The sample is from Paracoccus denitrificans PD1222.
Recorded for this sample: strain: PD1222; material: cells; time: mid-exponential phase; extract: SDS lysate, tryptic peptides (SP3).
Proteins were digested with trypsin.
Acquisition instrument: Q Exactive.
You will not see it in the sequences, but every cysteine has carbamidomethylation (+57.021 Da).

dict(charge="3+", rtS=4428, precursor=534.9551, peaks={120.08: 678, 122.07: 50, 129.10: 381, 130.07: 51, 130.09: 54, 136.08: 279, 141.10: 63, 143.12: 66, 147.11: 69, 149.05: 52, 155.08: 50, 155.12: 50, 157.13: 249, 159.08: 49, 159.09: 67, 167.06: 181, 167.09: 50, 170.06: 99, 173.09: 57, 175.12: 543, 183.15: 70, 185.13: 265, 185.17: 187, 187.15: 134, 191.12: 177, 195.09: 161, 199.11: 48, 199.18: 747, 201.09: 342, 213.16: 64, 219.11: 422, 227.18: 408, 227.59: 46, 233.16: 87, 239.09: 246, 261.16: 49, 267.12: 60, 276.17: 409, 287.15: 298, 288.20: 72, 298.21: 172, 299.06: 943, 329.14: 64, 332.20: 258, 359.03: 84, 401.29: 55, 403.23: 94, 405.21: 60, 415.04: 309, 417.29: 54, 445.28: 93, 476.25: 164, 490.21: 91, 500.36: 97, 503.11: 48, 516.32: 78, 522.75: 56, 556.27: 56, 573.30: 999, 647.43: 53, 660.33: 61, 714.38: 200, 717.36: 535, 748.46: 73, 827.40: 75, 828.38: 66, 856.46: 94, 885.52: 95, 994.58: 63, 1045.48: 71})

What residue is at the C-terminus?
Arginine, written R.

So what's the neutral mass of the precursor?
Take the m/z, subtract 1.00728, multiply what remains by 3, and you get 1601.843 Da.

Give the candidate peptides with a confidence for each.
LLAFIAEQGSPAETR - 0.99

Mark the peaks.
175.12 is y(1), 276.17 is y(2), 405.21 is y(3), 476.25 is y(4), 573.30 is y(5), 287.15 is y(5)²⁺, 660.33 is y(6), 717.36 is y(7), 1045.48 is y(10), 227.18 is b(2), 298.21 is b(3), 445.28 is b(4), 556.27 is y(5)-NH3, 827.40 is y(8)-H2O, 828.38 is y(8)-NH3, 199.18 is a(2), 417.29 is a(4), 157.13 is int(LA-CO), 173.09 is int(AE-CO), 185.13 is int(LA), 191.12 is int(AF-CO), 201.09 is int(AE), 219.11 is int(AF), 233.16 is int(FI-CO), 261.16 is int(FI), 329.14 is int(AEQ), 332.20 is int(LAF), 403.23 is int(AFIA), 120.08 is imm F

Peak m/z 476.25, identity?
The annotation at m/z 476.25 is y(4), which stands for the last 4 residues (AETR), charge 1+.

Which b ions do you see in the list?
b2, b3 and b4.

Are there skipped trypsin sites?
There are none.

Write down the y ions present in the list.
y1, y2, y3, y4, y5, y6, y7 and y10.